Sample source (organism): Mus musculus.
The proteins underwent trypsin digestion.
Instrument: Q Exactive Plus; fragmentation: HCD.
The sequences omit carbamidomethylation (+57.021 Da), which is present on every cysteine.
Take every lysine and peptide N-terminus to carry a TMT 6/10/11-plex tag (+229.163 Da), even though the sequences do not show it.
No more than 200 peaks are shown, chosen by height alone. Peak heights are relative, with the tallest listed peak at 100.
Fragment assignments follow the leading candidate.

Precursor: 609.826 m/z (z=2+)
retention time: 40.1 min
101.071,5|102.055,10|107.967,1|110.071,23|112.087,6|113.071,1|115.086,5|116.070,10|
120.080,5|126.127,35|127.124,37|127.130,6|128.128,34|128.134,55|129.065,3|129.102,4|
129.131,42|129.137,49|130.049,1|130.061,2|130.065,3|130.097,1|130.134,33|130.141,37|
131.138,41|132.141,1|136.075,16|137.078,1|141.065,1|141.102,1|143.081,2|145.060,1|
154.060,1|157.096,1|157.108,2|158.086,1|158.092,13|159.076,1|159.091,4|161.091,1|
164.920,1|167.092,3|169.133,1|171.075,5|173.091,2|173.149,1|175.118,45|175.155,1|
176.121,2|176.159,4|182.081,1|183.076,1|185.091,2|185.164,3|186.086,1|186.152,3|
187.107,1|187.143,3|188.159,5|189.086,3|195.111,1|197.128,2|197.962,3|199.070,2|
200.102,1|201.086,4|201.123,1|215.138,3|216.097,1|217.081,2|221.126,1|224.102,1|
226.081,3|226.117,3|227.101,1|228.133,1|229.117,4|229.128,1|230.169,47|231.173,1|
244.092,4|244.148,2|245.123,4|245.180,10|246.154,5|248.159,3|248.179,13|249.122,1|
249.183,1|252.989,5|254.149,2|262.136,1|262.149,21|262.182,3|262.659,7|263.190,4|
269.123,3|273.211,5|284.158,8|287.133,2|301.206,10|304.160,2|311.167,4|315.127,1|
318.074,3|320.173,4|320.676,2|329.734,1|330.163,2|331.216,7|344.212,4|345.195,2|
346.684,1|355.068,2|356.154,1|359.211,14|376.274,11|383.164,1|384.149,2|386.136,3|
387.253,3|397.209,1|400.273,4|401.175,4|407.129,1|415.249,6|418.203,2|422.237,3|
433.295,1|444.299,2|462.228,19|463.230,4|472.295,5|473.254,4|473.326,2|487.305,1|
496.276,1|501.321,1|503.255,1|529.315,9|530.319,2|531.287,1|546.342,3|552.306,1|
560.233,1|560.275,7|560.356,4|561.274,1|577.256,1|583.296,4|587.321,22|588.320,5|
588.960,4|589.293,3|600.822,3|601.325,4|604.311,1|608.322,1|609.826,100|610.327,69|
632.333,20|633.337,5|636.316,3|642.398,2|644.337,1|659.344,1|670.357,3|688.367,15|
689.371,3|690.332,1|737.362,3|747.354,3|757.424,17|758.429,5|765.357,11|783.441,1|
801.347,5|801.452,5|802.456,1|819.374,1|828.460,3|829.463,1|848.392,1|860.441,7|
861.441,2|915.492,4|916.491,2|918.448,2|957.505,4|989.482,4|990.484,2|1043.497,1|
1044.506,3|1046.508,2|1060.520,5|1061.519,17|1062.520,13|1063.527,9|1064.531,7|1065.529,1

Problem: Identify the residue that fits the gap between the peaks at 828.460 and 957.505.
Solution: Difference 129.045, in line with glutamate (E) (residue mass 129.043).

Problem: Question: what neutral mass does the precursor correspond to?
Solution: The neutral mass is 1217.637 Da, from (m/z − 1.00728) × 2.

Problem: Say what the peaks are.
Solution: 175.118 = y(1), 262.149 = y(2), 462.228 = y(4), 577.256 = y(5), 690.332 = y(6), 819.374 = y(7), 918.448 = y(8), 301.206 = b(1), 400.273 = b(2), 529.315 = b(3), 642.398 = b(4), 757.424 = b(5), 828.460 = b(6), 957.505 = b(7), 157.108 = y(1)-H2O, 158.092 = y(1)-NH3, 245.123 = y(2)-NH3, 560.233 = y(5)-NH3, 273.211 = a(1), 501.321 = a(3), 600.822 = parent-H2O++, 609.826 = parent++, 102.055 = Imm-E, 112.087 = Imm-R-NH3, 230.169 = whole tag, 126.127 = tag reporter, 127.124 = tag reporter, 127.130 = tag reporter, 128.128 = tag reporter, 128.134 = tag reporter, 129.131 = tag reporter, 129.137 = tag reporter, 130.134 = tag reporter, 130.141 = tag reporter, 131.138 = tag reporter, 132.141 = tag reporter 13C, 176.121 = y(1) 13C, 231.173 = whole tag 13C, 463.230 = y(4) 13C, 530.319 = b(3) 13C, 601.325 = parent-H2O++ 13C, 610.327 = parent++ 13C, 758.429 = b(5) 13C, 829.463 = b(6) 13C

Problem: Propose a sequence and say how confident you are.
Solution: AVELDAESR, probability 0.95
Further peaks fit a co-eluting peptide: EIDTLNER/2 at m/z 609.83, with 304.160 = y(2), 418.203 = y(3), 472.295 = b(2), 531.287 = y(4), 587.321 = b(3), 632.333 = y(5), 688.367 = b(4), 747.354 = y(6), 801.452 = b(5), 860.441 = y(7), 915.492 = b(6)